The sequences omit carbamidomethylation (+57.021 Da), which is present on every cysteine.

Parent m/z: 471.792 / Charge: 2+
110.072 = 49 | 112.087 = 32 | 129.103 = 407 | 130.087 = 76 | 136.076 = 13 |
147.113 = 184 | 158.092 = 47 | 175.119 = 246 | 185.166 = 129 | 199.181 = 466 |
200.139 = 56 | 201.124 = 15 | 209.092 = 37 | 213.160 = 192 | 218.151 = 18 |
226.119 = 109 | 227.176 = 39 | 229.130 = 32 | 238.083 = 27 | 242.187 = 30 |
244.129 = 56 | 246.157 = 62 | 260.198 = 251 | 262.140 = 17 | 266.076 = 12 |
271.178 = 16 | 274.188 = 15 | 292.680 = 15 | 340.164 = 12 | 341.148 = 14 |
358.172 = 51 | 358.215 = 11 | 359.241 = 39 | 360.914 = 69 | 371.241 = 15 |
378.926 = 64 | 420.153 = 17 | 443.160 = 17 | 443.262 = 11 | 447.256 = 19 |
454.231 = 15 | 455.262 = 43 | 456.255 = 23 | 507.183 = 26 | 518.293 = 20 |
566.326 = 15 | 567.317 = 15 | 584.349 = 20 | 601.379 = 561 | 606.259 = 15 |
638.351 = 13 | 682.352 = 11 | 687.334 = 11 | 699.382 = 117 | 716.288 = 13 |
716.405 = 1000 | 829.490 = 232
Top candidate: LIDKNIAR (prob. 0.95)
Bonds covered: 6 of 7
Neutral mass: 941.569 Da
Residues the ladder does not order: K4-N5
Peak identities:
- imm. R-NH3, 112.087
- y1-NH3, 158.092
- y1, 175.119
- a2, 199.181
- b2, 227.176
- y2-NH3, 229.130
- internal DK, 244.129
- y2, 246.157
- internal DKN, 358.172
- y3, 359.241
- y4-NH3, 456.255
- b5-H2O, 566.326
- b5-NH3, 567.317
- y5, 601.379
- y6-NH3, 699.382
- y6, 716.405
- y7, 829.490

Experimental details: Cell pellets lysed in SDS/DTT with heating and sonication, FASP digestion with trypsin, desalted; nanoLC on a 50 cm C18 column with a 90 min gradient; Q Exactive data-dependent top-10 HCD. Experimental condition: material: cell pellet. Digestion enzyme: trypsin. Instrument for these spectra: Q Exactive.